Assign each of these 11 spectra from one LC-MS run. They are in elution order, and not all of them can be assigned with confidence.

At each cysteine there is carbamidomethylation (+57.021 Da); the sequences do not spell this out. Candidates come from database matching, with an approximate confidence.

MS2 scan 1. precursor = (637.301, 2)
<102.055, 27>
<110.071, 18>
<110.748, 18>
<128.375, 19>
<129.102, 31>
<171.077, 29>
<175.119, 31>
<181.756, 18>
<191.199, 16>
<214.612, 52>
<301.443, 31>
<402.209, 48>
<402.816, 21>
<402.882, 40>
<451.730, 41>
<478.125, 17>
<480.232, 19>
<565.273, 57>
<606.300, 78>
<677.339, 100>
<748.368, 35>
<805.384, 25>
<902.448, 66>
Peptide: no confident match

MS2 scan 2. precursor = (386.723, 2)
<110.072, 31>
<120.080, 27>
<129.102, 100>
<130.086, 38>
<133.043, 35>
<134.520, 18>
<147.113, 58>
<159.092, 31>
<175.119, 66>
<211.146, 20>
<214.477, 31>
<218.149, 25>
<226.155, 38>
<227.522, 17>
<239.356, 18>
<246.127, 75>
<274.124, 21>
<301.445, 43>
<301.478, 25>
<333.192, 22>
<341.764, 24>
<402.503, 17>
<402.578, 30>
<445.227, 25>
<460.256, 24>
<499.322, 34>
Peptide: unassigned

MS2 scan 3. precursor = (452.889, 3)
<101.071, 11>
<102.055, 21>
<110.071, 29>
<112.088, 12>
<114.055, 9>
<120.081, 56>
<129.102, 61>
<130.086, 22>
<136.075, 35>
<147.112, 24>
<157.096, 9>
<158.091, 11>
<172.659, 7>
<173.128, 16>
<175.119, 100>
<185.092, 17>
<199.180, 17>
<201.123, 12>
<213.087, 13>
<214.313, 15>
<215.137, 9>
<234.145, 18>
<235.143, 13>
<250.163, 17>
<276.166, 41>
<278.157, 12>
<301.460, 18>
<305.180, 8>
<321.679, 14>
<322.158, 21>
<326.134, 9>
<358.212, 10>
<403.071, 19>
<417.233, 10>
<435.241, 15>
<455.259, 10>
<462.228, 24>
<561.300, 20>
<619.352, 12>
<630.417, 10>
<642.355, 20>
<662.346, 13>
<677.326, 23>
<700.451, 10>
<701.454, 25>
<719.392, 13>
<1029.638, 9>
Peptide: none found

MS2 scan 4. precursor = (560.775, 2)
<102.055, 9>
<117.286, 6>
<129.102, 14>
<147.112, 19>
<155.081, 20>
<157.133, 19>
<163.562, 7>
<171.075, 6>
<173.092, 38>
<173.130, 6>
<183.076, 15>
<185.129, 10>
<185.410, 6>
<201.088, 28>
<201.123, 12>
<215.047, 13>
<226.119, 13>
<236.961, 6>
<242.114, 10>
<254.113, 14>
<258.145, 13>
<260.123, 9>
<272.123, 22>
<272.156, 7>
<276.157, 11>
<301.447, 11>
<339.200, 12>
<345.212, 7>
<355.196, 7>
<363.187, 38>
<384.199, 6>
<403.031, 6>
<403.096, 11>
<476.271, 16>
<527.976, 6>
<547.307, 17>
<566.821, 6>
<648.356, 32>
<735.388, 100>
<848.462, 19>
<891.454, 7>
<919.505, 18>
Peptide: unknown
Some peaks fit a peptide that may have been co-isolated: EAALSTALSEK (2+, m/z 560.30): y1 147.112, b2 201.088, b3 272.123, y2 276.157, y3 363.187, y4 476.271, y5 547.307, y6 648.356, y7 735.388, y9 919.505

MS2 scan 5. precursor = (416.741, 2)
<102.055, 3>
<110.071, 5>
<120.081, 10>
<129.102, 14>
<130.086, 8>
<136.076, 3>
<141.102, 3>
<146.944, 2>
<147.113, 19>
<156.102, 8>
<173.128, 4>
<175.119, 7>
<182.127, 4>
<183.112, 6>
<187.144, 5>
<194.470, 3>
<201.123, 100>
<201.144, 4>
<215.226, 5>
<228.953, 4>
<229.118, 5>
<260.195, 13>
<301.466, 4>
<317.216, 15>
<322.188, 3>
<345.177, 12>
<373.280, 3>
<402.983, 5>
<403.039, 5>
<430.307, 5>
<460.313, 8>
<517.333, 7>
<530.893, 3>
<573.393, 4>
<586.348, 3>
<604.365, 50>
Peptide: DISSIGLK
Confidence: 95%
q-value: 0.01
From protein: Cullin-associated and neddylation-dissociated 1 (CAND1, A0A0B8RT59)
Location: 104-111
What each peak is:
* 129.102 = y1-H2O
* 130.086 = y1-NH3
* 147.113 = y1
* 201.123 = a2
* 229.118 = b2
* 260.195 = y2
* 317.216 = y3
* 345.177 = int SSIG
* 517.333 = y5
* 604.365 = y6

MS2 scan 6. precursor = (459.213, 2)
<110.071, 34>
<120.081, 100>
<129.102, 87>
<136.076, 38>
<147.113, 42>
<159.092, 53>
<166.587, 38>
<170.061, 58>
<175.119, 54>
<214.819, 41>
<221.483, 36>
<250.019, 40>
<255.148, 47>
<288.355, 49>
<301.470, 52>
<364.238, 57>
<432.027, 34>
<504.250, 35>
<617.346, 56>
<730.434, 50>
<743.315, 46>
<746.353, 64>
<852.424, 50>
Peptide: no confident match

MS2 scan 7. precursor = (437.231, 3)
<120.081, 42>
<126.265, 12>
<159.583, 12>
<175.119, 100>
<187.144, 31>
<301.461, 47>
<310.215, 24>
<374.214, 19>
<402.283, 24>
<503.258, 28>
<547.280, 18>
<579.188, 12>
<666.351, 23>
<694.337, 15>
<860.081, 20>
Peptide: RWFGFLEAQR
Confidence: 95%
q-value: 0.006
What each peak is:
* 120.081 = immonium F
* 175.119 = y1
* 374.214 = y3
* 503.258 = y4
* 547.280 = b4
* 666.351 = a5
* 694.337 = b5

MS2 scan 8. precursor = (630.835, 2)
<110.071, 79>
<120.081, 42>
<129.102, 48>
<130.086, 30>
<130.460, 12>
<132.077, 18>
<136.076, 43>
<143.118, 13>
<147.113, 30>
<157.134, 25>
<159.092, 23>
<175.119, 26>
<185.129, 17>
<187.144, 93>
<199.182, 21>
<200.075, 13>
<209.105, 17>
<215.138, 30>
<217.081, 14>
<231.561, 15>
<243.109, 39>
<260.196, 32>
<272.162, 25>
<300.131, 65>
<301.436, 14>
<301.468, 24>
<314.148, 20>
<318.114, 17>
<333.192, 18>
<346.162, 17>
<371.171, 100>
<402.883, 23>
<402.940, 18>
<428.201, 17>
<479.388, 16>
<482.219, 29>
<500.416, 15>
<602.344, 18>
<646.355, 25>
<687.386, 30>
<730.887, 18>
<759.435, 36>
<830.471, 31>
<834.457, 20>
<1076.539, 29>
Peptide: LADMALALESAR
Confidence: 85%
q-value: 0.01
What each peak is:
* 157.134 = a2
* 175.119 = y1
* 185.129 = b2
* 272.162 = a3
* 333.192 = y3
* 646.355 = y6
* 759.435 = y7
* 830.471 = y8
* 1076.539 = y10

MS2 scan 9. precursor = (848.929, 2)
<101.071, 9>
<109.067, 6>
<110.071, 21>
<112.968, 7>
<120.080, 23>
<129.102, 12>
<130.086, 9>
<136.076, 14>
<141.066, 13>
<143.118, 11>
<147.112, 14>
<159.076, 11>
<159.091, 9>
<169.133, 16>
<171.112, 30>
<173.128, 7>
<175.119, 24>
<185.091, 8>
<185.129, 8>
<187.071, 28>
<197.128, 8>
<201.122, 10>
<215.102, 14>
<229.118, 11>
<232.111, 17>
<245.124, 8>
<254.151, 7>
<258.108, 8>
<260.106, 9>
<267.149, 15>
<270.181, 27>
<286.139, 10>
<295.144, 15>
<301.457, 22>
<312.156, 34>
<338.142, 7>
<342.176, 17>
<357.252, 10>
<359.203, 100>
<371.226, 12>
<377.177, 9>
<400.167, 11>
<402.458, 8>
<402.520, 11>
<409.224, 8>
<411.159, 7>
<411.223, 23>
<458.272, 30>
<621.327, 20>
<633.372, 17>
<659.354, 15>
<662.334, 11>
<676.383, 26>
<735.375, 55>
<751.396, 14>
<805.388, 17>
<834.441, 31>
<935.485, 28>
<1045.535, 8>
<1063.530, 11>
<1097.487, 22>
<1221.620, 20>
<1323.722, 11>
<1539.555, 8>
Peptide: TGFGLTNATVHHQWK
Confidence: 90%
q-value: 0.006
What each peak is:
* 101.071 = immonium Q
* 110.071 = immonium H
* 120.080 = immonium F
* 129.102 = y1-H2O
* 130.086 = y1-NH3
* 141.066 = b2-H2O
* 147.112 = y1
* 159.076 = b2
* 159.091 = immonium W
* 409.224 = int ATVH
* 735.375 = y5
* 834.441 = y6
* 935.485 = y7
* 1221.620 = y10

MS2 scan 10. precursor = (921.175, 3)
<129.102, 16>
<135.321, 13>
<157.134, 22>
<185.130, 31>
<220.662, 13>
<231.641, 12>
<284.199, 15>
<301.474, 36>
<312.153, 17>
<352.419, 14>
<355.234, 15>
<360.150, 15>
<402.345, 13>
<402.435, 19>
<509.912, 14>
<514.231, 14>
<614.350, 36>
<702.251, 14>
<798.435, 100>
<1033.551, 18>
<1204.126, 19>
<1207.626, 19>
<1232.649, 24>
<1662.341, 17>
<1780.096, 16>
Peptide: ALLGPMLLDRPLDGVTTSLPSPEQLK
Confidence: 60%
What each peak is:
* 129.102 = y1-H2O
* 157.134 = a2
* 185.130 = b2
* 284.199 = int LLG
* 355.234 = b4
* 614.350 = y5
* 798.435 = y7
* 1033.551 = y19(2+)
* 1204.126 = y22(2+)
* 1232.649 = y23(2+)

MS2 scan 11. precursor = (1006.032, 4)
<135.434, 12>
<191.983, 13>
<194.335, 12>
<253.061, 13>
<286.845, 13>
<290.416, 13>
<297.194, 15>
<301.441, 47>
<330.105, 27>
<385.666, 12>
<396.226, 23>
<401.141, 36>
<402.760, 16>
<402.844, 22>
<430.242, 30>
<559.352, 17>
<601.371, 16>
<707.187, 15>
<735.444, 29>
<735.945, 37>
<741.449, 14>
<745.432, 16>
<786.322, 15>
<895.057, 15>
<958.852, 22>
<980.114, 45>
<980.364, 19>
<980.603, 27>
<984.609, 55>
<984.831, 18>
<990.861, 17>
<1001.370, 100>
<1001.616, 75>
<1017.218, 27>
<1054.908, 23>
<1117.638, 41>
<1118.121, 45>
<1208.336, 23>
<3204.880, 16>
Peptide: not identified

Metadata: The sample derives from Sus scrofa domesticus. Peptides were produced with trypsin as the protease. Acquisition: HCD on Q Exactive HF.